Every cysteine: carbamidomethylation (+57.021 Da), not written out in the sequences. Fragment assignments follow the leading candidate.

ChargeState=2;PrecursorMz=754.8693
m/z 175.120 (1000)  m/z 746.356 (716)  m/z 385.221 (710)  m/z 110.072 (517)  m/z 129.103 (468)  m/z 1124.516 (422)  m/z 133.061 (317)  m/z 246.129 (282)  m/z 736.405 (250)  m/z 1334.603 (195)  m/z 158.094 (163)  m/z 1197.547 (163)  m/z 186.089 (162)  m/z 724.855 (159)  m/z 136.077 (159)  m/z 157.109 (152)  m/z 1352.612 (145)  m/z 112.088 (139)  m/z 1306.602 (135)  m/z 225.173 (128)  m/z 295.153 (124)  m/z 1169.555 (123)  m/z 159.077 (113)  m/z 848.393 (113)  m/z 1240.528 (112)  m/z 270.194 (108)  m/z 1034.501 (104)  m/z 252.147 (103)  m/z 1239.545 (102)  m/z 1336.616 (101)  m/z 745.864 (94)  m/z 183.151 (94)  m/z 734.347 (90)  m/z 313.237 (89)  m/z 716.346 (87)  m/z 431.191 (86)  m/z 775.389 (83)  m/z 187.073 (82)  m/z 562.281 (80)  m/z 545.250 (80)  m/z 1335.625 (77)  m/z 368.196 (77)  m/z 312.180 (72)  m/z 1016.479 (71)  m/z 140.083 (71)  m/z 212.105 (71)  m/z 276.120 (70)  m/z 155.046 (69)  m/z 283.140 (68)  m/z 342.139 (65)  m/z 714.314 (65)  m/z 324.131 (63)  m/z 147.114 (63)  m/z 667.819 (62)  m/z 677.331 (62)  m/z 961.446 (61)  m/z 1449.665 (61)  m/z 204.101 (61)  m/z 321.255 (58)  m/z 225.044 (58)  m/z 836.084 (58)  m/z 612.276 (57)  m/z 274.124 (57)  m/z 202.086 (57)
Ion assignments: 175.120: y1 +R | 312.180: y2 +H | 562.281: y4 +SY | 775.389: y6 +NV | 961.446: y8 +GE | 1124.516: y9 +Y | 1239.545: y10 +D | 1352.612: y11 +I | 270.194: b2 +RI | 385.221: b3 +D | 734.347: b6 +YGE | 848.393: b7 +N | 1034.501: b9 +VS | 1197.547: b10 +Y | 1334.603: b11 +H | 667.819: b11++ | 157.109: y1-H2O | 158.094: y1-NH3 | 295.153: y2-NH3 | 545.250: y4-NH3 | 368.196: b3-NH3 | 716.346: b6-H2O | 1016.479: b9-H2O | 745.864: parent-H2O++ | 746.356: parent-NH3++ | 159.077: GE-CO internal | 187.073: GE internal | 110.072: imm H | 112.088: imm R-NH3 | 136.077: imm Y
Match: RIDYGENVSYHR
Posterior probability: 0.99
Runners-up: none in contention
Mods: none | Molecular formula: C65H97N21O21 | Precursor error: +4.8 ppm | Intensity explained: 61% | Bonds covered: 10 of 11 | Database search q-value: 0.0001 | Measured neutral mass: 1507.724 Da

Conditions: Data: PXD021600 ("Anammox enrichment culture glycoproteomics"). The study covers Candidatus Kuenenia stuttgartensis and Candidatus Brocadia sapporoensis. Experimental condition: material: enrichment culture biomass. Protein digestion was performed with trypsin. Instrument: Q Exactive, HCD.